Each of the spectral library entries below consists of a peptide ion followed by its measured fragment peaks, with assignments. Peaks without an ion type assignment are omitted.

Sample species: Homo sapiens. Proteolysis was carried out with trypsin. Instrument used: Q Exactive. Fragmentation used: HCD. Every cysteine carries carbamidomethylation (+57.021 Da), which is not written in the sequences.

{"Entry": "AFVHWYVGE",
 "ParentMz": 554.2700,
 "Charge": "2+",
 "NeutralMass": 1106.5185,
 "MZ": [102.056, 110.072, 120.081, 130.050, 136.076, 148.061, 159.092, 187.072, 191.118, 205.082, 219.114, 427.248, 455.241, 586.275, 613.327, 641.321, 776.390, 804.384, 903.461],
 "RelativeIntensity": [26, 49, 100, 35, 64, 61, 20, 34, 13, 77, 6, 7, 19, 6, 13, 22, 8, 26, 5],
 "annotation": ["E immonium", "H immonium", "F immonium", "y1-H2O", "Y immonium", "y1", "W immonium", "y2-H2O", "a2", "y2", "b2", "a4", "b4", "internal VHWY", "a5", "b5", "a6", "b6", "b7"]}
Estimated probability: 99%